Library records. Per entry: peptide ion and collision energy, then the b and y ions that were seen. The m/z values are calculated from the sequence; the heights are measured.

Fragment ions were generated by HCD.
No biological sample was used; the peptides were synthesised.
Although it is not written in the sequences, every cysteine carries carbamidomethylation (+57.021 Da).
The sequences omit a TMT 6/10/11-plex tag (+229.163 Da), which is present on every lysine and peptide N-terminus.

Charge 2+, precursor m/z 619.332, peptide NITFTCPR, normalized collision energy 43
175.119   30 (y1)
267.129   1 (y4++)
272.172   33 (y2)
344.213   100 (b1)
432.202   8 (y3)
457.297   49 (b2)
533.250   7 (y4)
558.345   52 (b3)
680.318   6 (y5)
705.413   14 (b4)
781.366   7 (y6)
806.461   4 (b5)
894.450   4 (y7)

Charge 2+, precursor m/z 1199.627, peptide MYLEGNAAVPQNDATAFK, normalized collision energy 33
361.211   25 (b1)
376.276   38 (y1)
523.344   27 (y2)
524.274   32 (b2)
594.381   22 (y3)
610.827   3 (y9++)
637.358   28 (b3)
695.429   19 (y4)
766.401   33 (b4)
823.422   12 (b5)
881.493   4 (y6)
937.465   23 (b6)
1008.502   28 (b7)
1079.539   56 (b8)
1178.608   65 (b9)
1220.647   100 (y9)
1319.716   9 (y10)
1390.753   7 (y11)
1461.790   6 (y12)
1632.854   5 (y14)

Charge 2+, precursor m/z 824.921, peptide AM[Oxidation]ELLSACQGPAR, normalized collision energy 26
175.119   43 (y1)
301.207   85 (b1)
343.209   13 (y3)
400.230   26 (y4)
448.243   23 (b2)
528.289   15 (y5)
577.285   51 (b3)
688.320   21 (y6)
690.369   40 (b4)
759.357   40 (y7)
803.453   100 (b5)
846.389   98 (y8)
959.473   57 (y9)
961.523   30 (b7)
1072.557   72 (y10)
1121.553   19 (b8)
1201.599   36 (y11)
1249.612   28 (b9)
1348.635   36 (y12)